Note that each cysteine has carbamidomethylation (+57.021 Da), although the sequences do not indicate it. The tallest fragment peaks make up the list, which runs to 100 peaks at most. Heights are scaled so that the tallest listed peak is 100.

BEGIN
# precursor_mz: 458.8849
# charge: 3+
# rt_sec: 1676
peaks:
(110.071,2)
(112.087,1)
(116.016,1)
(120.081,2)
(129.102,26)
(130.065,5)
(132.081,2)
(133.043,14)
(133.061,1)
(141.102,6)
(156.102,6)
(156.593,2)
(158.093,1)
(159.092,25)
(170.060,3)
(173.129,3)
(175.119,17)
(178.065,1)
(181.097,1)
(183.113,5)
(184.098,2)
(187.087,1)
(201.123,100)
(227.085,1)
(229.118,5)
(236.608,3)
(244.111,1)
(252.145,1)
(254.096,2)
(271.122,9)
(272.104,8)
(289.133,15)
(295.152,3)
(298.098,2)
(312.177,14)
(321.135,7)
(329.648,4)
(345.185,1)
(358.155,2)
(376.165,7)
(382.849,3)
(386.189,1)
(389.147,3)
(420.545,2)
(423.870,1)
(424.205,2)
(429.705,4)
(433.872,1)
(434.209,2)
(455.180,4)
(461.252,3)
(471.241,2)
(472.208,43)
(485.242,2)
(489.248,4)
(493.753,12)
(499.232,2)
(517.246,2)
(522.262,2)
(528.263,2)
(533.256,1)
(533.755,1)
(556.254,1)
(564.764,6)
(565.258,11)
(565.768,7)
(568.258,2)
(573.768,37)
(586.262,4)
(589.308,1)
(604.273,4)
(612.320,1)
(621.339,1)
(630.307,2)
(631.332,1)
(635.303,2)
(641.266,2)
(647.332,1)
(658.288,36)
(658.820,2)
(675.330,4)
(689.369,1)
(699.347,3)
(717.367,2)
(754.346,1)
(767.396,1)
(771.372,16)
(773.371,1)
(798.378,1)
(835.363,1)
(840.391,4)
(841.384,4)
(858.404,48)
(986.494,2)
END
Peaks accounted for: 175.12 is y1 | 312.18 is y2 | 156.59 is y2++ | 472.21 is y3 | 236.61 is y3++ | 658.29 is y4 | 329.65 is y4++ | 771.37 is y5 | 386.19 is y5++ | 858.40 is y6 | 429.71 is y6++ | 986.49 is y7 | 493.75 is y7++ | 573.77 is y8++ | 382.85 is y8+++ | 630.31 is y9++ | 420.55 is y9+++ | 229.12 is b2 | 389.15 is b3 | 517.25 is b4 | 604.27 is b5 | 158.09 is y1-NH3 | 295.15 is y2-NH3 | 455.18 is y3-NH3 | 641.27 is y4-NH3 | 321.14 is y4-NH3++ | 754.35 is y5-NH3 | 840.39 is y6-H2O | 841.38 is y6-NH3 | 485.24 is y7-NH3++ | 564.76 is y8-H2O++ | 565.26 is y8-NH3++ | 499.23 is b4-H2O | 586.26 is b5-H2O | 699.35 is b6-H2O | 201.12 is a2 | 489.25 is a4 | 289.13 is int CK | 298.10 is int CH | 358.16 is int CKS-H2O | 376.17 is int CKS | 110.07 is imm. H | 112.09 is imm. R-NH3 | 133.04 is imm. C(cam) | 159.09 is imm. W
Leading candidate: DICKSLWCHR
Assignment confidence: 99%
Formula: C58H91N19O16S2 | Monoisotopic mass: 1373.6333 Da | Share of listed intensity explained: 78% | Neutral mass: 1373.633 Da | Stretches of unproven order: none

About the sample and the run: Sample conditions: run type: standard. MS/MS fragmentation: HCD. Origin: chemical peptide synthesis.